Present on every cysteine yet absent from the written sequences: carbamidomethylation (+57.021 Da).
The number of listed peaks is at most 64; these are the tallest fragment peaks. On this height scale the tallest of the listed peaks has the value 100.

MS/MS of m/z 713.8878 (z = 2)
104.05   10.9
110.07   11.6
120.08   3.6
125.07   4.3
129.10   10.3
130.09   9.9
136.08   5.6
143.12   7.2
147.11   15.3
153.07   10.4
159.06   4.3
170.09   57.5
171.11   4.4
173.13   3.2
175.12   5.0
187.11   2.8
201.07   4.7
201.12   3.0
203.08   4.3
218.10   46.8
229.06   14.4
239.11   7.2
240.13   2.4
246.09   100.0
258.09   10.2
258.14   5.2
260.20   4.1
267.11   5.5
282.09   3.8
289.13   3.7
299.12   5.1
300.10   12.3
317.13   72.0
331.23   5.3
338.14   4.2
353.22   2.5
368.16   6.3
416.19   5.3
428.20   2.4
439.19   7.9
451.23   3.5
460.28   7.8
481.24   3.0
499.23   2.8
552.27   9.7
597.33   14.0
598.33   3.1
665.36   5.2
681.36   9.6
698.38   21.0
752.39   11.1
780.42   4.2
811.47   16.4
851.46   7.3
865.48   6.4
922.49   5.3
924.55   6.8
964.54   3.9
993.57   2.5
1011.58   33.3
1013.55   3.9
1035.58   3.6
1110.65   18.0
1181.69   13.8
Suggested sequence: NMAVSLITHEAIK, 50% or NMAVSLLTHEAIK, 50%
These differ only by I and L, which have the same mass.
Identified fragments, taking the likeliest candidate: 104.05 = immonium M, 110.07 = immonium H, 129.10 = y1-H2O, 130.09 = y1-NH3, 143.12 = internal AV-CO, 147.11 = y1, 171.11 = internal AV, 173.13 = internal SL-CO, 187.11 = internal VS, 201.12 = internal SL, 203.08 = internal MA, 218.10 = a2, 229.06 = b2-NH3, 239.11 = internal TH, 240.13 = internal AVS-H2O, 246.09 = b2, 258.14 = internal AVS, 260.20 = y2, 267.11 = internal HE, 289.13 = a3, 299.12 = b3-H2O, 300.10 = b3-NH3, 317.13 = b3, 331.23 = y3, 338.14 = internal HEA, 368.16 = internal THE, 416.19 = b4, 439.19 = internal THEA, 451.23 = internal HEAI, 460.28 = y4, 481.24 = internal ITHE, 597.33 = y5, 681.36 = y6-NH3, 698.38 = y6, 811.47 = y7, 924.55 = y8, 993.57 = y9-H2O, 1011.58 = y9, 1110.65 = y10, 1181.69 = y11

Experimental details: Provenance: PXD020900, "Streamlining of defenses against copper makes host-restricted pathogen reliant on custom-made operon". The sample under study is from Bordetella bronchiseptica. Protein digestion was performed with trypsin. Run on Q Exactive.